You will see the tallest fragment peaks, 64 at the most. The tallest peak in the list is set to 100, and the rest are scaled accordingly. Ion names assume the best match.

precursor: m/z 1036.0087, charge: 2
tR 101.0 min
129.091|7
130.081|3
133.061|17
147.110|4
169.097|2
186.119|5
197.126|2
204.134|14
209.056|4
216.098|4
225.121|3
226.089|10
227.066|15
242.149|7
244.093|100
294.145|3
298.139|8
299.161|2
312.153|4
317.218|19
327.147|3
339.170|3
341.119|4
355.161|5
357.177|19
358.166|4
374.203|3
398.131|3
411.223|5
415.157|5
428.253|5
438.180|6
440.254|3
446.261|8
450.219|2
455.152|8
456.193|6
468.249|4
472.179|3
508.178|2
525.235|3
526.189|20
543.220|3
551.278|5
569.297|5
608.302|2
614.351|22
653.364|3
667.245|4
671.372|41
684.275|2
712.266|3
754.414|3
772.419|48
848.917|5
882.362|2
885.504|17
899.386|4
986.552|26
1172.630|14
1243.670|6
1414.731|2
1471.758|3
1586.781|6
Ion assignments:
m/z 204.134: y2 +GK
m/z 317.218: y3 +L
m/z 446.261: y4 +E
m/z 614.351: y6 +PA
m/z 671.372: y7 +G
m/z 772.419: y8 +T
m/z 885.504: y9 +I
m/z 986.552: y10 +T
m/z 1172.630: y11 +W
m/z 1243.670: y12 +A
m/z 1414.731: y14 +GN
m/z 1471.758: y15 +G
m/z 1586.781: y16 +N[Deamidated]
m/z 244.093: b2 +DQ
m/z 357.177: b3 +I
m/z 899.386: b9
m/z 428.253: y4-18
m/z 653.364: y7-18
m/z 754.414: y8-18
m/z 848.917: y17-18^2
m/z 227.066: b2-17
m/z 339.170: b3-18
m/z 882.362: b9-17
m/z 216.098: a2
m/z 169.097: internal PA
m/z 242.149: internal QI
m/z 298.139: internal PAE
m/z 355.161: internal GPAE
m/z 411.223: internal PAEL
m/z 468.249: internal PAELG
Putative peptide: DQIQN[Deamidated]GGNAWTITGPAELGK - 99%
Mods: deamidation on N5; Elemental formula: C89H139N25O32; Share of listed intensity explained: 72%; Cleavages seen: 15 of 19; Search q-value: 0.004; Neutral mass: 2070.003 Da; Residues whose order the peaks leave open: D1-Q2, G7-N8, P15-A16, G19-K20

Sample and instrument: Taxon: Cercospora armoraciae. Experimental condition: material: hyphal exudate droplets; medium: potato dextrose agar; time: 20 days growth. Proteins were proteolysed with trypsin. MS/MS acquired on Orbitrap Fusion Lumos.